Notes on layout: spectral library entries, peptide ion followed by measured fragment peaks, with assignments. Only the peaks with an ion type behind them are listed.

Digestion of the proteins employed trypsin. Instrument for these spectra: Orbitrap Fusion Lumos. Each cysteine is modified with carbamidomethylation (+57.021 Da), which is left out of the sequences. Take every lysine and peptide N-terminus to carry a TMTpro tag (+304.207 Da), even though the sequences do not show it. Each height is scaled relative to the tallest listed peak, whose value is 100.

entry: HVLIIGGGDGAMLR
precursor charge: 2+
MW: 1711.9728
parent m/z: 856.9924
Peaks
(175.119,17) = y1+
(305.215,20) = cleaved tag
(414.277,27) = a1+
(442.274,73) = b1+
(513.344,13) = a2+
(541.342,68) = b2+
(547.301,100) = y5+
(612.354,17) = b10++
(626.430,11) = a3+
(654.427,55) = b3+
(767.506,30) = b4+
(776.368,9) = y8+
(833.393,38) = y9+
(880.589,18) = b5+
(946.478,45) = y10+
(1059.560,39) = y11+
(1172.642,68) = y12+
(1271.709,50) = y13+
//
Assignment confidence: almost certain, 99%

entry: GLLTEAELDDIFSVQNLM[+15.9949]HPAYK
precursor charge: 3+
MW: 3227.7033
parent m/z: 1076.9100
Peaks
(344.145,9) = LDD internal
(451.321,21) = y1+
(460.270,9) = y5++
(475.321,14) = b2+
(588.405,19) = b3+
(614.385,12) = y2+
(689.454,12) = b4+
(782.474,100) = y4+
(818.497,14) = b5+
(889.536,12) = b6+
(919.533,14) = y5+
(1002.569,15) = y6-CH4SO+
(1018.574,29) = b7+
(1055.577,34) = precursor-CH4SO+++
(1131.663,8) = b8+
(1246.683,7) = b9+
(1361.712,32) = b10+
(1474.793,16) = b11+
(1621.873,8) = b12+
//
Assignment confidence: almost certain, 99%